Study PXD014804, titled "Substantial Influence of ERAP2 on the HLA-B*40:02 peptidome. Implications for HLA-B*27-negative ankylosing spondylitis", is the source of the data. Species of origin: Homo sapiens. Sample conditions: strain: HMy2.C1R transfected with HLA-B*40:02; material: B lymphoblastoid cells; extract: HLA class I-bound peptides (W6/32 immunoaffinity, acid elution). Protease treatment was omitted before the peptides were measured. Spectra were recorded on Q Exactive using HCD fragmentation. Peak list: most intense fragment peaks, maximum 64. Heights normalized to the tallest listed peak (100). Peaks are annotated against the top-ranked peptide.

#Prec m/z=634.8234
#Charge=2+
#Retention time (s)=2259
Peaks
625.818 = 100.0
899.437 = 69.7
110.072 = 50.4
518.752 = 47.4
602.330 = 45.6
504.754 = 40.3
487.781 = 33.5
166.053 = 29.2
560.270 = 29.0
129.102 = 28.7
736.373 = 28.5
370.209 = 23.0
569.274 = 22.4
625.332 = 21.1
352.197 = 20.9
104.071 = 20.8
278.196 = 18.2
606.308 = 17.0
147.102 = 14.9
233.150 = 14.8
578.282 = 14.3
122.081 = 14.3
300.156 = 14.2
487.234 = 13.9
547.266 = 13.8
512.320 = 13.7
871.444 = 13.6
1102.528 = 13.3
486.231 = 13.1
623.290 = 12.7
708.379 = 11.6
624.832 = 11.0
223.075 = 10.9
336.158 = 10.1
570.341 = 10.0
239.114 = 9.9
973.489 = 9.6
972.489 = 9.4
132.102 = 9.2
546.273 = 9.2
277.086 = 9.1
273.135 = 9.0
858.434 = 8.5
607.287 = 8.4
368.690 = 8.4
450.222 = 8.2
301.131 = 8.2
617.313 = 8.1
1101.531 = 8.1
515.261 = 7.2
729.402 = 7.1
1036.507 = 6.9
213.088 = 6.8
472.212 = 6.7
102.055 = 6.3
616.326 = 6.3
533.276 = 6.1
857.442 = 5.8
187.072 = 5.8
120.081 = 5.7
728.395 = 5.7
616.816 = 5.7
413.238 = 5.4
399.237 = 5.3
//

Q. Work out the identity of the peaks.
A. imm. E 102.055; imm. H 110.072; y1 132.102; y2 233.150; internal-HT 239.114; internal-YH-CO 273.135; internal-YH 301.131; y3-H2O 352.197; b6^2+ 368.690; y3 370.209; b7^2+ 450.222; b4 486.231; y4-H2O 515.261; b8^2+ 518.752; y4 533.276; b9-H2O^2+ 560.270; b9^2+ 569.274; b5 623.290; p-H2O^2+ 625.818; a6 708.379; b6 736.373; a7 871.444; b7 899.437

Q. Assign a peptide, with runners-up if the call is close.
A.
1) REAEHLYHTL, 99%

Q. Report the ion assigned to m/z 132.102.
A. The peak at m/z 132.102 is y1: the last residue (L), charge 1+.